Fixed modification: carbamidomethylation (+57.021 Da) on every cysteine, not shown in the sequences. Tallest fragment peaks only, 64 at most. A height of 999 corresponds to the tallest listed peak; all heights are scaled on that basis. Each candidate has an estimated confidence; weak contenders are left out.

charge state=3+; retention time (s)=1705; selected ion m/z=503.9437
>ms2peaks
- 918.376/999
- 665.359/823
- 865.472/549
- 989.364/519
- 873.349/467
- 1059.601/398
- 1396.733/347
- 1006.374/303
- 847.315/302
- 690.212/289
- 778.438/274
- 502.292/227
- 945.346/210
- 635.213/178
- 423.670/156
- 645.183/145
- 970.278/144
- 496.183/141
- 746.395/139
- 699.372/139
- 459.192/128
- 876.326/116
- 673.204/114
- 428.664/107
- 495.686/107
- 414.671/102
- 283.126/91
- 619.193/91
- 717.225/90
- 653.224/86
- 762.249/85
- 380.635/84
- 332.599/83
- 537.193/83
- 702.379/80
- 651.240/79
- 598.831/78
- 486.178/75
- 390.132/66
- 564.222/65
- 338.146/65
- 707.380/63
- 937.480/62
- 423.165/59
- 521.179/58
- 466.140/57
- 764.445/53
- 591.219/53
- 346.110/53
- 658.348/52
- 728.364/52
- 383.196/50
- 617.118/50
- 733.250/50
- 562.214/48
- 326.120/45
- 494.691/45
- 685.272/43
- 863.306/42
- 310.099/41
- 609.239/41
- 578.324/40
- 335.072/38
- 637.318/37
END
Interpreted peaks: y6 at 764.445; y9 +PPT at 1059.601; y10^2+ +H at 598.831; y12 +AE at 1396.733; b7-H2O at 728.364
ID: IAEHPPTLDIYIK
Probability: 90%
Not ruled out: none
PTMs: none
Chemical formula: C71H112N16O20
Monoisotopic mass: 1508.8239 Da
Cleavages seen: 4 of 12
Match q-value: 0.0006
Source protein: 2-oxoglutarate dehydrogenase, mitochondrial (PDIGIT_LOCUS3698, A0A9W4U744)
Protein's organism: Periconia digitata
Observed mass: 1508.809 Da

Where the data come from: Derived from Periconia digitata. Recorded for this sample: strain: Y3 (CNCM I-4278); material: mycelium. Digestion of the proteins employed trypsin. Instrument for these spectra: timsTOF Pro.